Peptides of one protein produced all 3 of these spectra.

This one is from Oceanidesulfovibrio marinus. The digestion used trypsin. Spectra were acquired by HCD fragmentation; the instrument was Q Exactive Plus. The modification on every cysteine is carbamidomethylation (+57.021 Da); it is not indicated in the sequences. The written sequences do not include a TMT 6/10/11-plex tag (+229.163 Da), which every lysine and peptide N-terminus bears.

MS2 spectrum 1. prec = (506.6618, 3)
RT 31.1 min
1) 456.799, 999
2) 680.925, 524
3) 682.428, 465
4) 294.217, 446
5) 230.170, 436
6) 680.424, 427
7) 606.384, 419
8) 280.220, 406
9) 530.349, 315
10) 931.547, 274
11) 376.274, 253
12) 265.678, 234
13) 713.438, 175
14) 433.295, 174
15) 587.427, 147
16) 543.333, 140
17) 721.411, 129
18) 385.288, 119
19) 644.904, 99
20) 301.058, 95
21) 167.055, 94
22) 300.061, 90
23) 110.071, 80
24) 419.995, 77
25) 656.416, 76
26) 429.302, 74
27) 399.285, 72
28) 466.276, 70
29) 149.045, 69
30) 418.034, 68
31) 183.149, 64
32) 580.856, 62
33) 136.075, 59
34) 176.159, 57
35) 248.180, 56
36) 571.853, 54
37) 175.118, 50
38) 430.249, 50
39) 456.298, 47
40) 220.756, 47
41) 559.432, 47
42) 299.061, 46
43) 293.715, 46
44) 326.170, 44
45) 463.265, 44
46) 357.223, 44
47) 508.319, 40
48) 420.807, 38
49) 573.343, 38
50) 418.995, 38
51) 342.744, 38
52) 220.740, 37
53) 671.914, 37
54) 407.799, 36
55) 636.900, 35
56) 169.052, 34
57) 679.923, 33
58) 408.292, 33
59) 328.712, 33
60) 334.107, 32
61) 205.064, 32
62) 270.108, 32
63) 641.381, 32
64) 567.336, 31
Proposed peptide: KPLDVMK - firm
Assigned peaks: whole tag 230.170; b1++ 294.217; int(PLD) 326.170; b2++ 342.744; y1 376.274; b3++ 399.285; b4++ 456.799; y6++ 466.276; a1 559.432; b6++ 571.853; b1 587.427; y3 606.384; y4 721.411; y6 931.547

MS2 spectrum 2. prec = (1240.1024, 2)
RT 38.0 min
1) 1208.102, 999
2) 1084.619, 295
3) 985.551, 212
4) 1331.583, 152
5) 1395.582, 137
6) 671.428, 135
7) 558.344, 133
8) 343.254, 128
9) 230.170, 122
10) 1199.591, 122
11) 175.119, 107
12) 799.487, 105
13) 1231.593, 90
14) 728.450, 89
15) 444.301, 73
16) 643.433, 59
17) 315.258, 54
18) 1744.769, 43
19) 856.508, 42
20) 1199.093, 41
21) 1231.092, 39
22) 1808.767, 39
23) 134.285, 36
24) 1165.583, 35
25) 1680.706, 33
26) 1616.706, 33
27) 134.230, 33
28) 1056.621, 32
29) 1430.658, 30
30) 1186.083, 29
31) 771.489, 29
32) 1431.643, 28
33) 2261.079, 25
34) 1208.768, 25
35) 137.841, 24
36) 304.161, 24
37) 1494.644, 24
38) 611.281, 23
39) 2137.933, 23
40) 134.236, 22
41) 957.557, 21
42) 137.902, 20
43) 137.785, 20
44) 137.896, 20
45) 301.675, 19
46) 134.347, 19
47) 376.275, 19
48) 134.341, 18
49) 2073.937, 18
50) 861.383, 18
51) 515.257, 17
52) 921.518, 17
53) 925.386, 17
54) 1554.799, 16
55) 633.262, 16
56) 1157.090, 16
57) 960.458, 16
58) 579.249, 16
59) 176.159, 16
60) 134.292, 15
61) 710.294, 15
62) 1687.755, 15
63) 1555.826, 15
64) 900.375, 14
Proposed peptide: LTNLGAGEVPNCVTNMQM(ox)ER - good; alternatively LTNLGAGEVPNCVTNM(ox)QMER - speculative
Localization is not certain.
Assigned peaks, assuming the first: y1 175.119; whole tag 230.170; y2 304.161; a1 315.258; b1 343.254; b2 444.301; y4-CH4SO 515.257; b3 558.344; y4 579.249; a4 643.433; b4 671.428; y5 710.294; b5 728.450; a6 771.489; b6 799.487; b7 856.508; y7-CH4SO 861.383; y7 925.386; a8 957.557; y8-CH4SO 960.458; b8 985.551; a9 1056.621; b9 1084.619; parent-CH4SO++ 1208.102; parent-H2O++ 1231.092; parent-NH3++ 1231.593; y11-CH4SO 1331.583; y11 1395.582; y12-CH4SO 1430.658; y12 1494.644; b13 1554.799; y14-CH4SO 1616.706; y14 1680.706; y15-CH4SO 1687.755; y16-CH4SO 1744.769; y16 1808.767

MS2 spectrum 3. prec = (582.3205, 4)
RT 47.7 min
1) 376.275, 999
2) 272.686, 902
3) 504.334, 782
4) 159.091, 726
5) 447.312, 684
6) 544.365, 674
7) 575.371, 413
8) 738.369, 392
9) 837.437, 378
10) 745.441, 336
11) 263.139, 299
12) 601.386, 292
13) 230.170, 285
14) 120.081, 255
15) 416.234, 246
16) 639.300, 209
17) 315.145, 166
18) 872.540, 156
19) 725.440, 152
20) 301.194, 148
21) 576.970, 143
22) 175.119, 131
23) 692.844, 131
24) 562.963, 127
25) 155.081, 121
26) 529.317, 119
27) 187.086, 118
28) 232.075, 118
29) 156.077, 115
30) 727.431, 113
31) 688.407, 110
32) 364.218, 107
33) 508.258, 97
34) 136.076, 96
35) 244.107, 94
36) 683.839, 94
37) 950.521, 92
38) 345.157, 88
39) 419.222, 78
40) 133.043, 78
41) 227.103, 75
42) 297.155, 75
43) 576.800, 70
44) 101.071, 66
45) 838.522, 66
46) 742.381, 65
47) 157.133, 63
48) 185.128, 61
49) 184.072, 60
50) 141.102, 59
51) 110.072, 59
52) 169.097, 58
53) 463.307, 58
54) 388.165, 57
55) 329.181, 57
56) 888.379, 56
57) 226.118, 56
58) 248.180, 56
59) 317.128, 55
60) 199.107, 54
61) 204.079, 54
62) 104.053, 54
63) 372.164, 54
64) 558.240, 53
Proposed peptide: YDMVVLATGM(ox)QPSLAGAK - firm
Assigned peaks: immonium Q 101.071; immonium M 104.053; immonium Y 136.076; whole tag 230.170; int(SLAG) 329.181; y1 376.275; y2 447.312; y3 504.334; b2 508.258; y4 575.371; b3 639.300; b4 738.369; b5 837.437; y7 872.540; b6 950.521

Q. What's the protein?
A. CoB--CoM heterodisulfide reductase iron-sulfur subunit A family protein (DQK91_00235, A0A6P1ZKR0).

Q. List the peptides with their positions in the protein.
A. LTNLGAGEVPNCVTNMQMER (195-214), YDMVVLATGMQPSLAGAK (340-357), KPLDVMK (386-392).

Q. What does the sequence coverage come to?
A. The sequence coverage is 45 of 411 residues, equal to 11%.